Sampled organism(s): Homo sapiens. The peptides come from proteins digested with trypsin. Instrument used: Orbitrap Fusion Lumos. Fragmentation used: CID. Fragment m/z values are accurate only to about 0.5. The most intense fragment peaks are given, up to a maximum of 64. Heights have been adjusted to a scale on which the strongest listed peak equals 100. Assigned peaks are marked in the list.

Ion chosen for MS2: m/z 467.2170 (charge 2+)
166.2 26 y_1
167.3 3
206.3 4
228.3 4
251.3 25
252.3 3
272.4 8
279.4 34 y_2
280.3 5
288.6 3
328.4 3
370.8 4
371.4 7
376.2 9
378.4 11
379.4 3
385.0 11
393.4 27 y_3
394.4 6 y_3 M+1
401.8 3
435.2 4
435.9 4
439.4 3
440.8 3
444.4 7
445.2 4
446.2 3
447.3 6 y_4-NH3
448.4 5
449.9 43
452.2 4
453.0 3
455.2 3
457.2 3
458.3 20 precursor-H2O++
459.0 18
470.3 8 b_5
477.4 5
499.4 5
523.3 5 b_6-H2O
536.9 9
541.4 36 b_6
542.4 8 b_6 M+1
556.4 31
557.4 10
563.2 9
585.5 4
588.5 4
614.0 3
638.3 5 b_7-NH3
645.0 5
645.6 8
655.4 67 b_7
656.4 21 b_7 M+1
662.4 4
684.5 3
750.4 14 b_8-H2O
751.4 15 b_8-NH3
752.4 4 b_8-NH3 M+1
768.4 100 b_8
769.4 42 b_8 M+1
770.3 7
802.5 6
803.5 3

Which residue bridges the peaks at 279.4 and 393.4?
The two peaks differ by 114.0; this matches asparagine (N), residue mass 114.0.

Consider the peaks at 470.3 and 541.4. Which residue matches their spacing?
A gap of 71.1 fits alanine (A), residue mass 71.0.

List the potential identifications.
- EGPEGANLF (prob. 0.98)

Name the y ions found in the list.
y1, y2 and y3.

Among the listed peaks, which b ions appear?
b5, b6, b7 and b8.